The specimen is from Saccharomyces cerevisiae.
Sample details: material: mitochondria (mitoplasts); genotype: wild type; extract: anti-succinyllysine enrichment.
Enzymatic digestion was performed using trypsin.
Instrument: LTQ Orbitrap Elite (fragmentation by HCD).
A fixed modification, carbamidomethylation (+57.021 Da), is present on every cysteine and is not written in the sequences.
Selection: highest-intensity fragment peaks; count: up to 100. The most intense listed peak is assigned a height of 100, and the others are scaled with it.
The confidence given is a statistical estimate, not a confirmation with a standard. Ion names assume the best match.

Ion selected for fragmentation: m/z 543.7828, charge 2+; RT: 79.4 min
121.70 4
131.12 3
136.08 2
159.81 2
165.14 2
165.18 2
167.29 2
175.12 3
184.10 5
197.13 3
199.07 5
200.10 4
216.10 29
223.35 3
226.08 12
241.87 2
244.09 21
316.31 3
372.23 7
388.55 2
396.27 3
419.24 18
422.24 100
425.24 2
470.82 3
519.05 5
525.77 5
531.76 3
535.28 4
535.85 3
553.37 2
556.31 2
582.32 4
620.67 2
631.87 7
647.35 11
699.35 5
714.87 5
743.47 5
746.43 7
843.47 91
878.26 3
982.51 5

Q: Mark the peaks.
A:
y1: 175.12
y3: 419.24
y4: 647.35
y6: 843.47
y6++: 422.24
b2: 244.09
b2-H2O: 226.08
a2: 216.10
int(PV): 197.13
int(PVK(+100.02)): 425.24

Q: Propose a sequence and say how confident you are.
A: NEPVK(+100.02)PFR [confident, 99%]

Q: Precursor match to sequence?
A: Computed m/z 543.7826, giving +0.4 ppm error.

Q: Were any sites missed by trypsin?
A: Zero.